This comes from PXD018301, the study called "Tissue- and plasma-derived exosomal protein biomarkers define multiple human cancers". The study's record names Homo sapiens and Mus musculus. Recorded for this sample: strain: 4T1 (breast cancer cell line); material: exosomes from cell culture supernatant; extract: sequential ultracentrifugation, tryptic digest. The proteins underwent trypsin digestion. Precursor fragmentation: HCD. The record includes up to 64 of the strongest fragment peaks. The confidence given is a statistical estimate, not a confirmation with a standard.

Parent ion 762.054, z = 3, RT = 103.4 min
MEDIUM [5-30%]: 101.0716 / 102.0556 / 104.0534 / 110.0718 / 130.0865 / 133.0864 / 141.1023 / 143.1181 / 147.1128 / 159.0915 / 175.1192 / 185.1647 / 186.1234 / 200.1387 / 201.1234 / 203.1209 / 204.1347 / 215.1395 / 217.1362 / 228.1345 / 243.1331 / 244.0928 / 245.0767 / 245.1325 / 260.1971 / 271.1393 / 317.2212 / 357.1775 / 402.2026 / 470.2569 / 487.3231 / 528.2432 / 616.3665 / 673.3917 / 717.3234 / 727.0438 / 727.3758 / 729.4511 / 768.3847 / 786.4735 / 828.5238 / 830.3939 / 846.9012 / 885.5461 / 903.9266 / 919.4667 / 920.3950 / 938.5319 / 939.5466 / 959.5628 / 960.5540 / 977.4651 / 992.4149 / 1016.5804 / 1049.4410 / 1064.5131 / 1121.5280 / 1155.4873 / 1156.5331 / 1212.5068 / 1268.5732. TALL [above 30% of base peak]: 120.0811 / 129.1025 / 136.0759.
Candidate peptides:
#1 [Carbamidomethyl]-KLEDDFDEYIMVIENIIK [very weak, 25%]
#2 K[Carbamidomethyl]LEDDFDEYIMVIENIIK [very weak, 10%]
#3 KLE[Carbamidomethyl]DDFDEYIMVIENIIK [very weak, 10%]
#4 KLEDDFD[Carbamidomethyl]EYIMVIENIIK [very weak, 10%]
Observed mass: 2283.140 Da
Peak identities (best match): y1 147.1128, y2 260.1971, y4 487.3231, y5 616.3665, y6 729.4511, y7 828.5238, y8 959.5628, b1 186.1234, b7 920.3950, b8 1049.4410, b9 1212.5068, y1-H2O 129.1025, y1-NH3 130.0865, b2-H2O²⁺ 141.1023, NI-CO internal 200.1387, LE-CO internal 215.1395, IM-CO internal 217.1362, NI internal 228.1345, LE internal 243.1331, EN internal 244.0928, ED internal 245.0767, IM internal 245.1325, IEN internal 357.1775, imm E 102.0556, imm M 104.0534, imm F 120.0811, imm Y 136.0759